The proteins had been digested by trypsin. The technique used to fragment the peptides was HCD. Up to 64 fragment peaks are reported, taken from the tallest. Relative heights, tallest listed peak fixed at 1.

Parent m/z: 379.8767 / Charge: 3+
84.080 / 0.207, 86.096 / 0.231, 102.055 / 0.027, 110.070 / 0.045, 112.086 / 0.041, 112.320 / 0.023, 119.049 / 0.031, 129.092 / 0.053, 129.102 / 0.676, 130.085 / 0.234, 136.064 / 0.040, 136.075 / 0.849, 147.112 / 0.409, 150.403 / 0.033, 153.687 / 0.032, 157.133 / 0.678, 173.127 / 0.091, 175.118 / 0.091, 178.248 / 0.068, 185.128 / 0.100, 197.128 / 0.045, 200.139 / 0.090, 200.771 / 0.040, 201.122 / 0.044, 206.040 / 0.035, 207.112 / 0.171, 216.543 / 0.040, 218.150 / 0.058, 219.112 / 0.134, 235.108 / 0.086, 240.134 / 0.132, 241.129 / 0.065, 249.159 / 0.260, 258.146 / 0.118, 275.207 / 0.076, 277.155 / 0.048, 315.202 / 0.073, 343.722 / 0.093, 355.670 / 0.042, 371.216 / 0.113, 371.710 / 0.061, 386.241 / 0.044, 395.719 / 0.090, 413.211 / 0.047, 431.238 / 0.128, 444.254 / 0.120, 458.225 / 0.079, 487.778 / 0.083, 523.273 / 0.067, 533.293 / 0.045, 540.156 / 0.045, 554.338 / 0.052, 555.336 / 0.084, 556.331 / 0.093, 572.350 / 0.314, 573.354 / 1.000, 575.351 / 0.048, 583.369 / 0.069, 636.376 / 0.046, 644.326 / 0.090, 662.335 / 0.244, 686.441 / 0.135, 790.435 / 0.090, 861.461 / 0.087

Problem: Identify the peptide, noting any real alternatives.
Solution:
  YLAKEEEKK [firm, 99%]

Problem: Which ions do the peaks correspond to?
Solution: 136.075 = imm. Y, 129.102 = y1-H2O, 147.112 = y1, 249.159 = a2, 662.335 = y5, 130.085 = y1-NH3, 86.096 = imm. L/I, 84.080 = imm. K-NH3, 431.238 = y7++, 258.146 = y4-H2O++, 790.435 = y6, 644.326 = y5-H2O, 395.719 = y6++, 861.461 = y7, 487.778 = y8++, 458.225 = int. AKEE, 275.207 = y2, 277.155 = b2, 533.293 = y4, 386.241 = y3-H2O, 102.055 = imm. E

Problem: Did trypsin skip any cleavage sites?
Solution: 2, on the C-terminal side of K4 and K8.

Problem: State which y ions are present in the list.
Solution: y1, y2, y4, y5, y6, y7 and y8.

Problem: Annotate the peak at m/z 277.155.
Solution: m/z 277.155 is b2: the first 2 residues (YL), charge 1+.